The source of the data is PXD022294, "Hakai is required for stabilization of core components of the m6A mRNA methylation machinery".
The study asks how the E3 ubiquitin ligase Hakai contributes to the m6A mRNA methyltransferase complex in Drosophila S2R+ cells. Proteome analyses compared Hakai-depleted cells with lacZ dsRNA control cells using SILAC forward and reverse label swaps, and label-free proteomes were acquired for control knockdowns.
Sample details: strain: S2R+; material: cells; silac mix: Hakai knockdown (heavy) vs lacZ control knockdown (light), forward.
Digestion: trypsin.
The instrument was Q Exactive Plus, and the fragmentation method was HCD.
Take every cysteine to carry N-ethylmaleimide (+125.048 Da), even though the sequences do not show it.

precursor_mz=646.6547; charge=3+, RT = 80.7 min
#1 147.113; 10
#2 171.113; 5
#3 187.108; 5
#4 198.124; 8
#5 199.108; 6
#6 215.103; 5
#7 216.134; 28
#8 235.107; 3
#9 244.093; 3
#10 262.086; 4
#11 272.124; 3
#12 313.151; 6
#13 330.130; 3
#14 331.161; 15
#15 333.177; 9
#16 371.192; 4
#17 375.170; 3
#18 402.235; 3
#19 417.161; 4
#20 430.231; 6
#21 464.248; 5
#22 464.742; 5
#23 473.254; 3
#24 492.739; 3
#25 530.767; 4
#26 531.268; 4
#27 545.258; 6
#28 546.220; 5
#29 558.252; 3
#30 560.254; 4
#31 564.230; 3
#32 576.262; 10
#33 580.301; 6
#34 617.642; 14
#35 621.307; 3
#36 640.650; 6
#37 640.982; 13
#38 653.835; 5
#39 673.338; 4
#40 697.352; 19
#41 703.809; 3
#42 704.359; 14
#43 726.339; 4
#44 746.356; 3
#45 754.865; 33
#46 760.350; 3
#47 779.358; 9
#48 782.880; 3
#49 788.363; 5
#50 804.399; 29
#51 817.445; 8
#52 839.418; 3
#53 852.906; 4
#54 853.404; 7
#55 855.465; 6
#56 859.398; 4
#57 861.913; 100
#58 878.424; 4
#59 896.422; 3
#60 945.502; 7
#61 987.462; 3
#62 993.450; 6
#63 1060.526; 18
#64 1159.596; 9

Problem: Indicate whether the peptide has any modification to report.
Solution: Negative.

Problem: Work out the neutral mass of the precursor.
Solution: The neutral mass is 1936.942 Da, from (m/z − 1.00728) × 3.

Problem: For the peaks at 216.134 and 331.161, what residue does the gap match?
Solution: Here the gap is 115.027, a match for aspartate (D) with its residue mass of 115.027.

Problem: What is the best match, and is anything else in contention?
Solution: SKDVDSFVDQLKNEGEK
Posterior probability: 0.99

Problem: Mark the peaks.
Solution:
y1	147.113
internal-DV-CO	187.108
b2-H2O	198.124
b2-NH3	199.108
internal-DV	215.103
b2	216.134
internal-SF	235.107
internal-DQ	244.093
b3-H2O	313.151
internal-DVD	330.130
b3	331.161
y3	333.177
a4	402.235
internal-DVDS	417.161
b4	430.231
y8-H2O^2+	464.248
y8-NH3^2+	464.742
y8^2+	473.254
y9^2+	530.767
y9^2+ iso1	531.268
b5	545.258
y5-H2O	558.252
y5	576.262
y10^2+	580.301
y16^3+	617.642
precursor-H2O^3+	640.650
precursor-NH3^3+	640.982
y11^2+	653.835
b12-NH3^2+	673.338
y12^2+	697.352
y6	704.359
y13-NH3^2+	746.356
y13^2+	754.865
b7	779.358
y14^2+	804.399
y7	817.445
y15-H2O^2+	852.906
y15-NH3^2+	853.404
y15^2+	861.913
b8	878.424
b16^2+	896.422
y8	945.502
b9	993.450
y9	1060.526
y10	1159.596